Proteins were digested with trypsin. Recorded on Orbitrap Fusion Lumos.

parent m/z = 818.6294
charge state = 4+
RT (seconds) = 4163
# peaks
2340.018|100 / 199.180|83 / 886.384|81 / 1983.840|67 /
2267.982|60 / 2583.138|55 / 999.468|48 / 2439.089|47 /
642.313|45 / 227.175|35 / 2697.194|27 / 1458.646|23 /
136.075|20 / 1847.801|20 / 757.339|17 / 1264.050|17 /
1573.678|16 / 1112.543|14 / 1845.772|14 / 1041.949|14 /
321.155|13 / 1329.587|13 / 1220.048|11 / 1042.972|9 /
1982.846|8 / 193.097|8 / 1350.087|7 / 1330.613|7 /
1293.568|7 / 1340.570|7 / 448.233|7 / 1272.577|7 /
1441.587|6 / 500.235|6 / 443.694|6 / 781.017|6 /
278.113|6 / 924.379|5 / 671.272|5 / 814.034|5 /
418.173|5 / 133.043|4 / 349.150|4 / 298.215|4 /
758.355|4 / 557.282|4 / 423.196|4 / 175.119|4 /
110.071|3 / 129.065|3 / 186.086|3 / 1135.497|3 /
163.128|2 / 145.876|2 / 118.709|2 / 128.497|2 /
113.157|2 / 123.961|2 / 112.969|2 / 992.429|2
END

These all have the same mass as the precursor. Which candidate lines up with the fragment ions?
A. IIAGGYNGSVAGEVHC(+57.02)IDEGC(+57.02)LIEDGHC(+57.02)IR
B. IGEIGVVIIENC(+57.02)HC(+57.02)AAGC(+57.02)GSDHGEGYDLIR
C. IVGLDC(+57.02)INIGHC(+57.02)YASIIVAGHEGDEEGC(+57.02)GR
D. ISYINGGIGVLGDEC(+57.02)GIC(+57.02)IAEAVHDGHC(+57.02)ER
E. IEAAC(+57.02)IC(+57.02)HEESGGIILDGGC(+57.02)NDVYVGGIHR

A
Matched b and y ions: 23 for A, 1 for B, 2 for C, 1 for D and 1 for E.

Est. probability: 0.99
Interpreted peaks:
175.119	y1
448.233	y3
642.313	y5
757.339	y6
886.384	y7
443.694	y7++
999.468	y8
500.235	y8++
1112.543	y9
1272.577	y10
1329.587	y11
1458.646	y12
1573.678	y13
1983.840	y16
992.429	y16++
1041.949	y17++
2340.018	y20
2439.089	y21
1220.048	y21++
2583.138	y23
2697.194	y24
227.175	b2
298.215	b3
1340.570	y24-NH3++
199.180	a2
129.065	int(AG)
186.086	int(AGG)
278.113	int(YN)
349.150	int(AGGY)
423.196	int(GEVH)
110.071	immonium H
133.043	immonium C(cam)
136.075	immonium Y